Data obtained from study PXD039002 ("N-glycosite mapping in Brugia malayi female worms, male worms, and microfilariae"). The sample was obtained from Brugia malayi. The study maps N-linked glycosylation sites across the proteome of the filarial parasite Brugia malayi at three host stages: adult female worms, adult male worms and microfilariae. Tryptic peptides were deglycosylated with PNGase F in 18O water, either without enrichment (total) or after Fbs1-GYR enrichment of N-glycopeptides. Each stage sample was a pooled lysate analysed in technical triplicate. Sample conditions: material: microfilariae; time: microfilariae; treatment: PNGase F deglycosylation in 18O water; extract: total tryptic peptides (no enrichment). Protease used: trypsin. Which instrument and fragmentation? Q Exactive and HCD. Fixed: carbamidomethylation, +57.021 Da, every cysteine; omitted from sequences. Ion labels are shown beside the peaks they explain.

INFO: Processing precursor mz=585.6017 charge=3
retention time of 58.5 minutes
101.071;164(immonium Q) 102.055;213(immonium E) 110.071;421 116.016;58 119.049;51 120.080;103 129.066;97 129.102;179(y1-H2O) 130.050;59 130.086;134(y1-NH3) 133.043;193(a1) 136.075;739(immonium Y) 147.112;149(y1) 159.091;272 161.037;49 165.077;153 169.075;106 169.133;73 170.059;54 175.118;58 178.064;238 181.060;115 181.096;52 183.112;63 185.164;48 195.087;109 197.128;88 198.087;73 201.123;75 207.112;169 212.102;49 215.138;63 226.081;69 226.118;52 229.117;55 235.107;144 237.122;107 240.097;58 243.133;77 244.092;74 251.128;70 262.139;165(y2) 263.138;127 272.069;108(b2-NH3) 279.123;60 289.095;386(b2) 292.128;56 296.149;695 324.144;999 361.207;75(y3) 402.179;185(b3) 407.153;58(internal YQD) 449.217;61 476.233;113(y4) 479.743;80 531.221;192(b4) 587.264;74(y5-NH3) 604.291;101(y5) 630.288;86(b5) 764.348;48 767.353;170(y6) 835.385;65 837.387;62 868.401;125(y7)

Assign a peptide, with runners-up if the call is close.
CQLEVEQTYQDVDK [confident]

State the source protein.
Alpha-1,4 glucan phosphorylase (bma-pygl-1, A0A0K0JKZ9), residues 787 to 800.